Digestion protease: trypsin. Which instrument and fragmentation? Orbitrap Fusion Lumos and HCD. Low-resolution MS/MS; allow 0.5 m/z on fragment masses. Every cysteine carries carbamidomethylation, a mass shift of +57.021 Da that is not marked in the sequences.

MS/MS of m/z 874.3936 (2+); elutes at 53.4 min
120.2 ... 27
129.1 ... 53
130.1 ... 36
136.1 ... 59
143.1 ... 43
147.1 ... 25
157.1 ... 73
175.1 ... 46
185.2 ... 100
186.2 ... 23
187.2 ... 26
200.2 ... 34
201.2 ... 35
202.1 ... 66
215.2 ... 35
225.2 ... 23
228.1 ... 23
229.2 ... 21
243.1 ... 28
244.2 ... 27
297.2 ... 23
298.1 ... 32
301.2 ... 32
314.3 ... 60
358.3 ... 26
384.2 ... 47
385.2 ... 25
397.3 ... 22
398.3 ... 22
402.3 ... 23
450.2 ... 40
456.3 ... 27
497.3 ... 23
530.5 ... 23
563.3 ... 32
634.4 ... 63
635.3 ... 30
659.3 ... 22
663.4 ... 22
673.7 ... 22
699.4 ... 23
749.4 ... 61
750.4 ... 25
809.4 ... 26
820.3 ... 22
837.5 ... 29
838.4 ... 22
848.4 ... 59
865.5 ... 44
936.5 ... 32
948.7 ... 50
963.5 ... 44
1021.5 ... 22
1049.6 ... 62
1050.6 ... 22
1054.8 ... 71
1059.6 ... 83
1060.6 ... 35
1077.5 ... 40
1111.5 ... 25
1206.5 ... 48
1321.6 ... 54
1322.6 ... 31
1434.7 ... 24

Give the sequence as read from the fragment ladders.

Precursor m/z 874.3936 at 2+ works out to 1746.773 Da neutral mass.

y-ion ladder, read starting at the C-terminus, from H2O plus a proton (19.018):
y1 175.1: +156.1 = R
y3 450.2: +275.1 = tentatively C(+57.02) + D, or F + K/Q, or K/Q + M(+15.99), order unknown
y4 563.3: +113.1 = L/I
y5 634.4: +71.1 = A
y6 749.4: +115.0 = D
y7 848.4: +99.0 = V
y8 963.5: +115.1 = D
y9 1077.5: +114.0 = N
y10 1206.5: +129.0 = E
y11 1321.6: +115.1 = D
y12 1434.7: +113.1 = L/I
From the last y ion up to MH+: 313.1 = a gap that this step does not resolve

b series from the N-terminal end, starting value H+ (1.007):
b2 185.2: +184.2 = tentatively A + L/I, or P + S, order unknown
b3 314.3: +129.1 = E

These steps get as far as (184.2 Da)ELDENDVDAL(275.1 Da)R, leaving the gaps open. I and L are not distinguished.

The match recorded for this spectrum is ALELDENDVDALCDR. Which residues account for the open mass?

AL accounts for the 184.2 gap (calc. 184.121).
C(cam)D accounts for the 275.1 gap (calc. 275.058).
The whole peptide comes to 1746.773 Da, against 1746.773 measured.

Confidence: 99%
Fragment assignments: 157.1 a2 or y1-H2O; 175.1 y1; 185.2 b2; 297.2 b3-NH3; 314.3 b3; 450.2 y3; 530.5 y9-H2O²⁺; 563.3 y4; 634.4 y5; 635.3 y5 13C; 749.4 y6; 750.4 y6 13C; 848.4 y7; 865.5 precursor-H2O²⁺; 963.5 y8; 1077.5 y9; 1206.5 y10; 1321.6 y11; 1322.6 y11 13C; 1434.7 y12